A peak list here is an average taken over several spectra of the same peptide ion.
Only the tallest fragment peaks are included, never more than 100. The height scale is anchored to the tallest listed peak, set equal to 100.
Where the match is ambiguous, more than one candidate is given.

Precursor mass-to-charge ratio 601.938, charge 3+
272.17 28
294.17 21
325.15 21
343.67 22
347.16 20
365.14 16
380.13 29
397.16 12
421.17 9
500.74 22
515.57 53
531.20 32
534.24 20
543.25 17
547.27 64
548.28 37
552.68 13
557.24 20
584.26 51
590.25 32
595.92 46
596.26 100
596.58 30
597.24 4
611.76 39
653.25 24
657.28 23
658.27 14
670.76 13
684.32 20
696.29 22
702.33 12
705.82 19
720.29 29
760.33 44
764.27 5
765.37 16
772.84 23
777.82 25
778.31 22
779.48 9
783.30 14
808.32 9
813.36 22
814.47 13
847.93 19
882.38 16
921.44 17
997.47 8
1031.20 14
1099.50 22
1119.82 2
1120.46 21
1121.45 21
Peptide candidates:
#1 QMHWHSPSEHTVDGR | 99%
Mods: none; Chemical formula: C76H110N26O24S; Calculated mass: 1802.7907 Da; Matched intensity: 49%
Ion assignments: y3 +DGR (347.16), y5 +TV (547.27), y6 +H (684.32), y7 +E (813.36), y9 +PS (997.47), y13++ (772.84), y13+++ (515.57), b3 +QMH (397.16), b5 +WH (720.29), b9 (1120.46), y8-H2O (882.38), y10-NH3++ (534.24), b3-NH3 (380.13), b11-H2O++ (670.76), b13-H2O++ (777.82), b13-NH3++ (778.31), precursor-H2O+++ (595.92), precursor-NH3+++ (596.26), y5 M+1 (548.28), precursor-NH3+++ M+1 (596.58), b9 M+1 (1121.45)

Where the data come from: Sampled organism(s): Zea mays. Method used for fragmentation: CID.